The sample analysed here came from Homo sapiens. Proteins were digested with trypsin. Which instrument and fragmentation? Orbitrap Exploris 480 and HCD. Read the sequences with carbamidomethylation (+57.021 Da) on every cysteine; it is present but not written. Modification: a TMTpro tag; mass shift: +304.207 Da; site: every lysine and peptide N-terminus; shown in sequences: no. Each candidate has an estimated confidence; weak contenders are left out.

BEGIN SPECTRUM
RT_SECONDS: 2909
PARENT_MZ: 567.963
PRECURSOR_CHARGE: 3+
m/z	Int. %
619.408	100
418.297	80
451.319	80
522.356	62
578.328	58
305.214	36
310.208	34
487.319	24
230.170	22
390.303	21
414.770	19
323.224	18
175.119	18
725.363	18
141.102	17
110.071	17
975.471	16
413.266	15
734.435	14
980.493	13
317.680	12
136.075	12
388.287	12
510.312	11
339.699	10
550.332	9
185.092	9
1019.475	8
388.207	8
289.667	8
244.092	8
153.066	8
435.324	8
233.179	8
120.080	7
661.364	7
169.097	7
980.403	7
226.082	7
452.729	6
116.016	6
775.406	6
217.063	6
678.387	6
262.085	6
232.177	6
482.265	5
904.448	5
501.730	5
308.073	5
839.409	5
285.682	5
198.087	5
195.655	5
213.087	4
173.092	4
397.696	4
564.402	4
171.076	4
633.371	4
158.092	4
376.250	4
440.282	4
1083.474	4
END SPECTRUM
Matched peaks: y3 = 619.408 | b1 = 418.297 | y1 = 451.319 | y2 = 522.356 | b2 = 578.328 | intact tag = 305.214 | y3^2 = 310.208 | a1 = 390.303 | b3 = 725.363 | internal-PA-CO = 141.102 | y4 = 734.435 | a2 = 550.332 | internal-DP-CO = 185.092 | b6-CH4SO = 1019.475 | internal-NE = 244.092 | b3-CH4SO = 661.364 | internal-PA = 169.097 | internal-NE-H2O = 226.082 | b4-CH4SO = 775.406 | internal-M[Oxidation]N = 262.085 | b5-CH4SO = 904.448 | internal-CM[Oxidation] = 308.073 | b4 = 839.409 | internal-DP = 213.087 | b6 = 1083.474
Best match: ICM[Oxidation]NEDPAK (0.99)
Formula: C59[13C]14H122N14[15N]4O23S2 | Share of listed intensity explained: 63% | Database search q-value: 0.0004 | Protein: Scaffold protein ILK (ILK, Q13418) | Organism: Homo sapiens | Measured neutral mass: 1700.867 Da